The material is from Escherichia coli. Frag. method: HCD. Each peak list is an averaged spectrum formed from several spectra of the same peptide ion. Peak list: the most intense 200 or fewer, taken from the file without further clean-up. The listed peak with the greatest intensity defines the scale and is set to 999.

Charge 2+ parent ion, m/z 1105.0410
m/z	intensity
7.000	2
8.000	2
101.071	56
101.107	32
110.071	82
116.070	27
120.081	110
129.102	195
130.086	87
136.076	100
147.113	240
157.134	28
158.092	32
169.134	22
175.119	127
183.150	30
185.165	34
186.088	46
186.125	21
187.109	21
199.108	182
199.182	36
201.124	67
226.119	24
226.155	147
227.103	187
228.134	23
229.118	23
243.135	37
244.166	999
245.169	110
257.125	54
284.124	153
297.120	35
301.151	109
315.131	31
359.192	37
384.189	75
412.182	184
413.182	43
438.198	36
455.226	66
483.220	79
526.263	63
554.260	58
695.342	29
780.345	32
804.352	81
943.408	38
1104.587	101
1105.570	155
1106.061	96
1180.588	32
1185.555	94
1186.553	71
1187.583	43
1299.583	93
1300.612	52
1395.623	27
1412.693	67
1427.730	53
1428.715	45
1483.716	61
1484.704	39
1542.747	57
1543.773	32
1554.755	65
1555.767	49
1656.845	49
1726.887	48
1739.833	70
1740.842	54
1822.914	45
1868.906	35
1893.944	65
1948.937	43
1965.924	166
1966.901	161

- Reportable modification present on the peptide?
  Yes. On the peptide: a sodium ion in place of a proton on D8.

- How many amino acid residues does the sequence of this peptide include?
  20 amino acid residues.

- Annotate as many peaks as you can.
  244.166 is y2; 147.113 is y1; 129.102 is y1-H2O; 227.103 is b2; 412.182 is b4; 199.108 is a2; 1965.924 is b18; 1966.901 is b18 iso1; 284.124 is b3; 226.155 is y2-H2O; 245.169 is y2 iso1; 136.076 is imm(Y); 130.086 is y1-NH3; 804.352 is b8; 483.220 is b5; 384.189 is a4; 201.124 is internal LS; 455.226 is a5; 526.263 is a6; 554.260 is b6; 1542.747 is y13; 101.071 is imm(Q); 257.125 is internal GQA; 186.088 is internal GQ; 413.182 is b4 iso1; 359.192 is y3; 297.120 is internal EGQ-H2O; 101.107 is imm(K); 1543.773 is y13 iso1; 158.092 is internal GQ-CO; 315.131 is internal EGQ; 229.118 is internal LD; 228.134 is internal NL

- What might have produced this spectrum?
  PEGQAALDQLYSQLSNLDPK, carrying a sodium ion in place of a proton (+21.982 Da) at an undetermined site
Assignment confidence: almost certain
Not ruled out: n/a